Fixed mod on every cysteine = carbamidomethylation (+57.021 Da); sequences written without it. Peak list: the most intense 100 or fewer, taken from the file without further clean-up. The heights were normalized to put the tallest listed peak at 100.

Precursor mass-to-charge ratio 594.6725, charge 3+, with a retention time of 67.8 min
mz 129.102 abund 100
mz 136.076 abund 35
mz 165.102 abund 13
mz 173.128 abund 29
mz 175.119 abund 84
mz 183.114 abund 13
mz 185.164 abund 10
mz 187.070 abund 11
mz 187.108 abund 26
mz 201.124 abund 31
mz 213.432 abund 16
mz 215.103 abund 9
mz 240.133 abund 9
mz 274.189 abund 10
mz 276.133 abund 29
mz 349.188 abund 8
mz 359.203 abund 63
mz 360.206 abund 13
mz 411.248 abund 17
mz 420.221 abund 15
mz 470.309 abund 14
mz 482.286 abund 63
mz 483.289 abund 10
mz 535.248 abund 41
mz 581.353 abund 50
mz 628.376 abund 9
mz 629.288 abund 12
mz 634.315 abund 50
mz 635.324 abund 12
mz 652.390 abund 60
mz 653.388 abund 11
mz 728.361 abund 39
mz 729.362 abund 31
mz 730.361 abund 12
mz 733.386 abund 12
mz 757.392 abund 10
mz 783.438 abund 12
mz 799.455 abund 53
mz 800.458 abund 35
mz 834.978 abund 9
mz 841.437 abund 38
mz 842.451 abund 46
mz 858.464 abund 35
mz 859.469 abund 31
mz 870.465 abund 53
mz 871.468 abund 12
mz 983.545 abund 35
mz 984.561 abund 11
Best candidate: LSELDRGVIFAVAHVR, probability 0.99
Mods: none; Chemical formula: C80H132N24O22; Monoisotopic mass: 1780.9948 Da; Precursor error: +0.5 ppm; Cleavages seen: 10 of 15; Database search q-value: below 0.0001; Residues whose order the peaks leave open: E3-V8
Fragment ions:
* 175.119 = y1
* 274.189 = y2
* 411.248 = y3
* 482.286 = y4
* 581.353 = y5
* 652.390 = y6
* 799.455 = y7
* 834.978 = y15^2
* 201.124 = b2
* 870.465 = b8
* 983.545 = b9
* 183.114 = b2-H2O
* 173.128 = a2
* 483.289 = y4 M+1
* 653.388 = y6 M+1
* 800.458 = y7 M+1
* 871.468 = b8 M+1

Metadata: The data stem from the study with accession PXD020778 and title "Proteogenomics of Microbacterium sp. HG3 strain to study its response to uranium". This sample is of Microbacterium sp. origin. The sample: strain: HG3. The proteins underwent trypsin digestion. The experiment used Q Exactive HF as its mass spectrometer.